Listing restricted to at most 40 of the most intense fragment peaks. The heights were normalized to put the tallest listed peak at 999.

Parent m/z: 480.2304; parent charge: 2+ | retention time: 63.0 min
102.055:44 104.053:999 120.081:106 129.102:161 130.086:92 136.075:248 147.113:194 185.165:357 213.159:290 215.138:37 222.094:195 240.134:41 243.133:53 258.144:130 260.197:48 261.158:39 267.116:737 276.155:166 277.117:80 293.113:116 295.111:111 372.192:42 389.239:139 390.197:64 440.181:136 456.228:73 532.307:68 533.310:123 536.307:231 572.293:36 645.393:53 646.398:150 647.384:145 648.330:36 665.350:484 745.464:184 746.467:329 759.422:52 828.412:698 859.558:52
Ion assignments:
147.113,y1
276.155,y2
389.239,y3
536.307,y4
665.350,y5
828.412,y6
295.111,b2
129.102,y1-18
130.086,y1-17
258.144,y2-18
267.116,a2
215.138,internal LE-28
243.133,internal LE
261.158,internal FL
277.117,internal EF
293.113,internal YE
440.181,internal YEF
102.055,Imm-E
104.053,Imm-M
120.081,Imm-F
136.075,Imm-Y
ID: MYEFLEK (prob. 99%)
Precursor error: -0.8 ppm
Share of listed intensity explained: 68%
Backbone bonds with an ion: 6 of 6
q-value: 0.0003
Order not shown by the fragments: none

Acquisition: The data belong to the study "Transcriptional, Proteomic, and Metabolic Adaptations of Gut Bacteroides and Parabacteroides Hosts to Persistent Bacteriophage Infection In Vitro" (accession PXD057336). Cleaved with trypsin. Which instrument and fragmentation? Orbitrap Exploris 480 and HCD.